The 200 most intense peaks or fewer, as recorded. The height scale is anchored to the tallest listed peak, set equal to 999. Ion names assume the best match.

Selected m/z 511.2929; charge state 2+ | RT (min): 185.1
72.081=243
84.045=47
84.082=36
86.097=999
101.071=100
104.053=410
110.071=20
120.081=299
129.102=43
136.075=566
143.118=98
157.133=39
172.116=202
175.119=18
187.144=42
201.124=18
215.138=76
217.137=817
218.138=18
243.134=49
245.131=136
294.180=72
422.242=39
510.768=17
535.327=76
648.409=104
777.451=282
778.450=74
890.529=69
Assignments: 294.180 = y2 +FK | 422.242 = y3 +Q | 535.327 = y4 +L | 648.409 = y5 +I | 777.451 = y6 +E | 890.529 = y7 +L | 245.131 = b2 +ML | 129.102 = y1-H2O | 217.137 = a2 | 215.138 = internal LE-CO | 243.134 = internal LE | 84.045 = E-H2O immonium | 84.082 = K-NH3 immonium | 86.097 = L/I immonium | 101.071 = Q immonium | 104.053 = M immonium | 120.081 = F immonium | 218.138 = a2 isotope | 778.450 = y6 isotope
Plausible peptides:
* MLEILQFK: almost certain
PTMs: none
Precursor error: +3.4 ppm
Intensity explained: 75%
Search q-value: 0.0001
Source protein: Pyrroloquinoline-quinone synthase (pqqC, Q88QV6)
Location: 207-214
Organism: Pseudomonas putida

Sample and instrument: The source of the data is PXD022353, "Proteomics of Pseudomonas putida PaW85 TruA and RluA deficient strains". Species: Pseudomonas putida KT2440. Cleavage enzyme: trypsin. Run on LTQ Orbitrap XL.